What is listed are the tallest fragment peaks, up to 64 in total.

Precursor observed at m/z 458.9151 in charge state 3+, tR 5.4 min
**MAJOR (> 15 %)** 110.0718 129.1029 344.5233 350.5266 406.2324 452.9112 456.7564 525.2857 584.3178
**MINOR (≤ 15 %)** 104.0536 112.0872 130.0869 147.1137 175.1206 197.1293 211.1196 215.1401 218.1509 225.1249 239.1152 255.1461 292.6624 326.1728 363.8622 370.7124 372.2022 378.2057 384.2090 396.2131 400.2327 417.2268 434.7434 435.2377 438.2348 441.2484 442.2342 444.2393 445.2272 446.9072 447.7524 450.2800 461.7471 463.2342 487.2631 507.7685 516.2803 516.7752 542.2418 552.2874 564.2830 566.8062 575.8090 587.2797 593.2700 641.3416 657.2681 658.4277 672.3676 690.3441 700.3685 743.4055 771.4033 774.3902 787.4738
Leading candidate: [-18.0106]-ELTHTARPSGAPR
Confidence in the match: more likely than not, 70%
Runners-up: none in contention
Peak annotations: 456.7564: y9²⁺, 452.9112: p-H2O³⁺, 525.2857: y10²⁺, 350.5266: y10³⁺, 406.2324: y8²⁺, 110.0718: Imm-H, 584.3178: y6, 575.8090: y11²⁺, 435.2377: a4, 384.2090: y11³⁺, 516.2803: y10-H2O²⁺, 396.2131: b7²⁺, 197.1293: a2, 516.7752: y10-NH3²⁺, 463.2342: b4, 566.8062: y11-H2O²⁺, 447.7524: y9-H2O²⁺, 292.6624: y6²⁺, 239.1152: internal TH, 400.2327: y4, 552.2874: b11²⁺, 211.1196: internal TH-CO, 370.7124: y7²⁺, 175.1206: y1, 487.2631: y5, 255.1461: y2-NH3, 564.2830: b5, 112.0872: Imm-R-NH3, 326.1728: b3, 774.3902: b7-NH3, 215.1401: internal LT, 225.1249: b2

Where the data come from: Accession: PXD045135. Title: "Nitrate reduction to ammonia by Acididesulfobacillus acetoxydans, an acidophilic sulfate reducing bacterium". Sample from Acididesulfobacillus acetoxydans. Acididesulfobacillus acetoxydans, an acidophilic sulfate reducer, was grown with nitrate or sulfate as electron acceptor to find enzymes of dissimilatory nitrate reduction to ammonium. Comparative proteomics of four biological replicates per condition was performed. Sample details: strain: DSM 29876; material: cells; medium: anoxic basal medium with glycerol and yeast extract; time: mid-exponential phase; treatment: nitrate as electron acceptor (20 mM nitrate). Digest: trypsin. The mass spectrometer used was Orbitrap Exploris 480, with HCD as the fragmentation method.